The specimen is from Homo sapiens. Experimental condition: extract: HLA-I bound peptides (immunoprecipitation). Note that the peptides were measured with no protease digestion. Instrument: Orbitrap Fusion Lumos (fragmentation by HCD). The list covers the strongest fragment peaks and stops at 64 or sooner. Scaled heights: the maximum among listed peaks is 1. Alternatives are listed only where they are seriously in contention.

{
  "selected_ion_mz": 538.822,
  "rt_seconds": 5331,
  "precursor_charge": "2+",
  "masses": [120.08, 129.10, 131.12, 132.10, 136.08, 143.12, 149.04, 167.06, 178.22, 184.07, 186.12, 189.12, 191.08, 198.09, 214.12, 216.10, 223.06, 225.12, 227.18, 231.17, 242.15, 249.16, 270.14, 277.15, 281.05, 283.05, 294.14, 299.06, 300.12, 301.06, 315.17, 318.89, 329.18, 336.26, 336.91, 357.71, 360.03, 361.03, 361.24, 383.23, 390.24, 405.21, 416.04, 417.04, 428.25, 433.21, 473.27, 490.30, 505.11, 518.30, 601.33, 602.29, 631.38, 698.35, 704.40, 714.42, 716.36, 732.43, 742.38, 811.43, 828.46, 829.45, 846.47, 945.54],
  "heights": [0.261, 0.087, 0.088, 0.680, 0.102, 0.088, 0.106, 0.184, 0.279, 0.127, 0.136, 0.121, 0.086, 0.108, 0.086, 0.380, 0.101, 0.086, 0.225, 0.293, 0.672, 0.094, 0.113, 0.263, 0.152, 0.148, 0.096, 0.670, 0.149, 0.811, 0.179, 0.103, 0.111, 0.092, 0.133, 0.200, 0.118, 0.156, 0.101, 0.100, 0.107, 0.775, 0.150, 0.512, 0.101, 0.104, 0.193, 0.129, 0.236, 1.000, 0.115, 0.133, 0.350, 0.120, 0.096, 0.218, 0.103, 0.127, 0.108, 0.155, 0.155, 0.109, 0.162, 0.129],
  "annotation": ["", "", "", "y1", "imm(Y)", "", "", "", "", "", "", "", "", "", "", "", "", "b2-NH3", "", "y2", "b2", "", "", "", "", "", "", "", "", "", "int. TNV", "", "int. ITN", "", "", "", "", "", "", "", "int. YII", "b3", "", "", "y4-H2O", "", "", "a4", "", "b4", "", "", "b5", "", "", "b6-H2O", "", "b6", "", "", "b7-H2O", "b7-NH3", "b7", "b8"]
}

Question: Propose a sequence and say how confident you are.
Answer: {"LQYIITNVL": "99%"}

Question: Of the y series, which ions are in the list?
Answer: y1 and y2.

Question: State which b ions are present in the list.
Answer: b2, b3, b4, b5, b6, b7 and b8.

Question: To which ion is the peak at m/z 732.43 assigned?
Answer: What appears at m/z 732.43 is b6, namely the first 6 residues (LQYIIT), charge 1+.

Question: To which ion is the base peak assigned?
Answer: The ion observed at m/z 518.30 is b4. It represents the first 4 residues (LQYI), charge 1+.